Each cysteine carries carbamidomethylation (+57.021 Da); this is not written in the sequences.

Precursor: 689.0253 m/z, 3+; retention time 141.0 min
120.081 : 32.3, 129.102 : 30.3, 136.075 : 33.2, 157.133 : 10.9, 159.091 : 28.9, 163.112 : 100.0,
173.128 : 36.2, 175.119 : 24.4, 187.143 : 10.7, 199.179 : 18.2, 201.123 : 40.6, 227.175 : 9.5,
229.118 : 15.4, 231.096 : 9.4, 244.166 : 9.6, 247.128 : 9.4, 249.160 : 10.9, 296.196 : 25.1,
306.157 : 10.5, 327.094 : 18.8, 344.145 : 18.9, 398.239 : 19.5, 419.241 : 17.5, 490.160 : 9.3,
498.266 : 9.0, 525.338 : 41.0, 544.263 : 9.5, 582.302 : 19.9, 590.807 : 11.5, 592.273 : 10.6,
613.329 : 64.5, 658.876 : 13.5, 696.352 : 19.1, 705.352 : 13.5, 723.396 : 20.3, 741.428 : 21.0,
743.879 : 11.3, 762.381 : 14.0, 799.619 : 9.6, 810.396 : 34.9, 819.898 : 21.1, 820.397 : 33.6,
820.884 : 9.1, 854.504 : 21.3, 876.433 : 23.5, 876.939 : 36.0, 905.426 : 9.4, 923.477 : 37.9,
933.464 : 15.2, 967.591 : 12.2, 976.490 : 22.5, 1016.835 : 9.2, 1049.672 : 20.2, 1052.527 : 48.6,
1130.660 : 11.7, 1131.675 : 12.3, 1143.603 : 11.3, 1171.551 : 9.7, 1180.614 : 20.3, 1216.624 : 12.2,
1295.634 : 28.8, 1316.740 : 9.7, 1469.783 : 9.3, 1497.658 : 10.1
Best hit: ISLLDDLDKELNNYIMR [very high, 99%]
Calculated monoisotopic mass: 2064.0561 Da
Explained intensity: 44%
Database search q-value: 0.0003
From protein: Nucleolar protein 58 (NOP58, Q9Y2X3)
Observed mass: 2064.054 Da
Termini: one end was not made by the enzyme
Residues the ladder does not order: D6-L7
Annotated peaks:
120.081 : 32.3 "?", 129.102 : 30.3 "?", 136.075 : 33.2 "imm Y", 157.133 : 10.9 "?", 159.091 : 28.9 "?", 163.112 : 100.0 "?",
173.128 : 36.2 "a2+", 175.119 : 24.4 "y1+", 187.143 : 10.7 "?", 199.179 : 18.2 "?", 201.123 : 40.6 "b2+", 227.175 : 9.5 "?",
229.118 : 15.4 "?", 231.096 : 9.4 "?", 244.166 : 9.6 "?", 247.128 : 9.4 "?", 249.160 : 10.9 "?", 296.196 : 25.1 "b3-H2O+",
306.157 : 10.5 "y2+", 327.094 : 18.8 "?", 344.145 : 18.9 "internal LDD", 398.239 : 19.5 "?", 419.241 : 17.5 "y3+", 490.160 : 9.3 "?",
498.266 : 9.0 "b9-H2O++", 525.338 : 41.0 "?", 544.263 : 9.5 "?", 582.302 : 19.9 "y4+", 590.807 : 11.5 "y9++", 592.273 : 10.6 "?",
613.329 : 64.5 "?", 658.876 : 13.5 "?", 696.352 : 19.1 "y5+", 705.352 : 13.5 "?", 723.396 : 20.3 "?", 741.428 : 21.0 "?",
743.879 : 11.3 "?", 762.381 : 14.0 "y12++", 799.619 : 9.6 "?", 810.396 : 34.9 "y6+", 819.898 : 21.1 "y13++", 820.397 : 33.6 "y13++ M+1",
820.884 : 9.1 "?", 854.504 : 21.3 "?", 876.433 : 23.5 "y14++", 876.939 : 36.0 "y14++ M+1", 905.426 : 9.4 "?", 923.477 : 37.9 "y7+",
933.464 : 15.2 "?", 967.591 : 12.2 "?", 976.490 : 22.5 "y16++", 1016.835 : 9.2 "?", 1049.672 : 20.2 "?", 1052.527 : 48.6 "y8+",
1130.660 : 11.7 "?", 1131.675 : 12.3 "?", 1143.603 : 11.3 "?", 1171.551 : 9.7 "?", 1180.614 : 20.3 "y9+", 1216.624 : 12.2 "?",
1295.634 : 28.8 "y10+", 1316.740 : 9.7 "?", 1469.783 : 9.3 "?", 1497.658 : 10.1 "?"

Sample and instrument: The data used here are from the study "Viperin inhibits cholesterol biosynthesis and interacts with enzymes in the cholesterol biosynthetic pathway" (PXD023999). Biological source: Homo sapiens. Sample details: strain: HEK293T; material: cells; genotype: 3x-FLAG-viperin overexpression; treatment: anti-FLAG pull-down; extract: anti-FLAG immunoprecipitation. Digestion enzyme: trypsin. Measured on Orbitrap Fusion (HCD).